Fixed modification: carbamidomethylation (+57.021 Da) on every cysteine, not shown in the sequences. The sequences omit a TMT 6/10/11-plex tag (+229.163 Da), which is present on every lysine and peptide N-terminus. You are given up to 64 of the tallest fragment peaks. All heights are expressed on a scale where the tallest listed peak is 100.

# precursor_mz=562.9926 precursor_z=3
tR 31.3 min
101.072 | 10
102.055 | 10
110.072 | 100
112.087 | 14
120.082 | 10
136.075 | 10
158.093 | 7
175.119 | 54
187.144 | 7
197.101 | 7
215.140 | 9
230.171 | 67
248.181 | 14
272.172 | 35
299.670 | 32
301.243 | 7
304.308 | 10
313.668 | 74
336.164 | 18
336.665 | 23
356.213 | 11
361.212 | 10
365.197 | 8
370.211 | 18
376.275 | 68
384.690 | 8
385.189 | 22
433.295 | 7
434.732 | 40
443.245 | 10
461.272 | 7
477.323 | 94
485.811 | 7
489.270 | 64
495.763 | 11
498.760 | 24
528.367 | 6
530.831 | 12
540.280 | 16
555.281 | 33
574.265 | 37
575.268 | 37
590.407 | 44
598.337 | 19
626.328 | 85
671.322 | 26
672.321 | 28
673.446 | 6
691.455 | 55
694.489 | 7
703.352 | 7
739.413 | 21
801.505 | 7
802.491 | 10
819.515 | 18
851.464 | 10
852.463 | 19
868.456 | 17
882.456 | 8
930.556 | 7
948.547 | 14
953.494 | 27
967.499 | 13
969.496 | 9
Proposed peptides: {"MQHLEQTLTK": "very high"}
Monoisotopic mass: 1685.9540 Da | Mass error: +1.2 ppm | Intensity explained: 59% | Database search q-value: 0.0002 | Precursor neutral mass: 1685.956 Da
Peak assignments:
- 376.28: y1 +K
- 477.32: y2 +T
- 590.41: y3 +L
- 691.46: y4 +T
- 819.52: y5 +Q
- 361.21: b1 +M
- 489.27: b2 +Q
- 626.33: b3 +H
- 313.67: b3^2
- 739.41: b4 +L
- 370.21: b4^2
- 868.46: b5 +E
- 434.73: b5^2
- 498.76: b6^2 +Q
- 673.45: y4-H2O
- 801.51: y5-H2O
- 802.49: y5-NH3
- 540.28: b7-H2O^2
- 461.27: a2
- 598.34: a3
- 187.14: internal TL-CO
- 215.14: internal TL
- 101.07: imm(Q)
- 102.06: imm(E)
- 110.07: imm(H)
- 230.17: intact tag

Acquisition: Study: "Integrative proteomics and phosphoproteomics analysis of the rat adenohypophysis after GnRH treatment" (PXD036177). Biological source: Rattus norvegicus. Sample conditions: material: adenohypophysis; multiplexed conditions: negative control and GnRH (gonadorelin) treated. Protease used: trypsin. Fragmentation was carried out by HCD, with Q Exactive HF as the instrument.